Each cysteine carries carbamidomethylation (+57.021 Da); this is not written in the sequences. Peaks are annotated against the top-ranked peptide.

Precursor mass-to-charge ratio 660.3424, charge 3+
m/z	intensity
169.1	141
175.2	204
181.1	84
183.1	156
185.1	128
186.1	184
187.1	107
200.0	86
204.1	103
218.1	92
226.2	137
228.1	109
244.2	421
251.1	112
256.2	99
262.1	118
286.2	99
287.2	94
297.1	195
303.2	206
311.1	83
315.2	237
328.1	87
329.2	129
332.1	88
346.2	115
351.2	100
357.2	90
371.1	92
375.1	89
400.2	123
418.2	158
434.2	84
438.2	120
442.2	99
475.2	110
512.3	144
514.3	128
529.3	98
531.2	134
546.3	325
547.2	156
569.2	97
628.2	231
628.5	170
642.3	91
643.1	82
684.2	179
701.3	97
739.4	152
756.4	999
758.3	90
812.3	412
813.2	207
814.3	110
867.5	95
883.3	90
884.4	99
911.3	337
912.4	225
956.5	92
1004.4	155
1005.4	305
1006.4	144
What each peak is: 303.2 -> y2; 418.2 -> y3; 546.3 -> y5; 756.4 -> y7; 884.4 -> y8; 262.1 -> b2; 375.1 -> b3; 512.3 -> b4; 569.2 -> b5; 684.2 -> b6; 812.3 -> b7; 911.3 -> b8; 286.2 -> y2-NH3; 400.2 -> y3-H2O; 529.3 -> y5-NH3; 642.3 -> y6-NH3; 739.4 -> y7-NH3; 867.5 -> y8-NH3; 883.3 -> a8; 357.2 -> y10+++ or b3-H2O; 547.2 -> y5 M+1; 813.2 -> b7 M+1; 912.4 -> b8 M+1
Matches:
1. TCIHGDQVLAQPLGADRK, probability 99%
Modifications: only the fixed ones | Molecular formula: C83H139N27O27S | Monoisotopic mass: 1978.0054 Da | Precursor error: -0.0 ppm | Backbone bonds with an ion: 12 of 17 | Species: Escherichia coli | Neutral mass: 1978.005 Da

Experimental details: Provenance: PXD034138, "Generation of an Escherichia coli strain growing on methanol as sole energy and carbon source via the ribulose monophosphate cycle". The biological material was derived from Escherichia coli. Sample conditions: material: cells. Proteins were digested with trypsin. Instrument for these spectra: Orbitrap Fusion Lumos. Fragment m/z values are accurate only to about 0.5.